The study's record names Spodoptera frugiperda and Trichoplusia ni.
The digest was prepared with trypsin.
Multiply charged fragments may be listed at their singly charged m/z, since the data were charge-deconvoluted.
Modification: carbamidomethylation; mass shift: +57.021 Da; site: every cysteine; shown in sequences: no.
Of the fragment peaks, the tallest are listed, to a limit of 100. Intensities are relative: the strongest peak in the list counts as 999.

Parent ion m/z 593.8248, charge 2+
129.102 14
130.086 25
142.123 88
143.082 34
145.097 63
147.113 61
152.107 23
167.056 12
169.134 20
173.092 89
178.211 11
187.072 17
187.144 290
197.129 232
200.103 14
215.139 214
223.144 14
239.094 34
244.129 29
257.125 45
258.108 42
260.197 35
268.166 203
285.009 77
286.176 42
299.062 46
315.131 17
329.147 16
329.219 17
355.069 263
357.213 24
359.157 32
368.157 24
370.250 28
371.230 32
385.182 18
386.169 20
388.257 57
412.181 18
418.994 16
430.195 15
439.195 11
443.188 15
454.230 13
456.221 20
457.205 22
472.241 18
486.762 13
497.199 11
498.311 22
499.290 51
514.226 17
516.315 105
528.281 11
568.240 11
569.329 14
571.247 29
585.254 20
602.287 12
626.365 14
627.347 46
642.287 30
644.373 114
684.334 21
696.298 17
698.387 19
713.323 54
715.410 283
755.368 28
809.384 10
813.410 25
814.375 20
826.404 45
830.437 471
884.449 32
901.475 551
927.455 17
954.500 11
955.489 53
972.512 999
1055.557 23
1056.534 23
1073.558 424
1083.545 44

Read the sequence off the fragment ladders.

For the precursor at m/z 593.8248 in charge state 2+, the neutral mass is 1185.635 Da.

y ions in order from the C-terminus, measured from water plus a proton (19.018):
y1 147.113: +128.095 = K
y2 260.197: +113.084 = L/I
y3 388.257: +128.060 = Q
y4 516.315: +128.058 = Q
y5 644.373: +128.058 = Q
y6 715.410: +71.037 = A
y7 830.437: +115.027 = D
y8 901.475: +71.038 = A
y9 972.512: +71.037 = A
y10 1073.558: +101.046 = T
MH+ minus the last y ion: 113.08 = L/I

b series from the N-terminal end, starting value H+ (1.007):
b2 215.139: +214.132 = a gap that may be L/I + T (this step gives no order)
b3 286.176: +71.037 = A
b4 357.213: +71.037 = A
b5 472.241: +115.028 = D
b? 927.455: +455.214 = a gap that this step does not resolve
From the end of the b ladder to the whole peptide (MH+, less water): 241.18 = a gap that may be K + L/I (this step gives no order)

Spectrum assigned to ITAADAQQQIK (calc. 1185.635 Da). Note that the steps do not separate L from I.

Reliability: near certain, 99%
Fragment ions:
  129.102 y1-H2O
  130.086 y1-NH3
  143.082 int. AA
  145.097 int. TA-CO
  147.113 y1
  173.092 int. TA
  187.072 int. AD
  187.144 a2
  197.129 b2-H2O
  200.103 int. AQ
  215.139 b2
  244.129 int. TAA
  257.125 int. QQ
  258.108 int. AAD
  260.197 y2
  268.166 b3-H2O
  286.176 b3
  315.131 int. DAQ
  329.147 int. AADA
  329.219 a4
  357.213 b4
  359.157 int. TAAD
  371.230 y3-NH3
  385.182 int. QQQ
  386.169 int. ADAQ
  388.257 y3
  443.188 int. DAQQ
  454.230 b5-H2O
  456.221 int. AQQQ
  472.241 b5
  486.762 y9++
  499.290 y4-NH3
  516.315 y4
  528.281 y10-H2O++
  627.347 y5-NH3
  644.373 y5
  698.387 y6-NH3
  715.410 y6
  813.410 y7-NH3
  830.437 y7
  884.449 y8-NH3
  901.475 y8
  927.455 b9
  954.500 y9-H2O
  955.489 y9-NH3
  972.512 y9
  1055.557 y10-H2O
  1056.534 y10-NH3
  1073.558 y10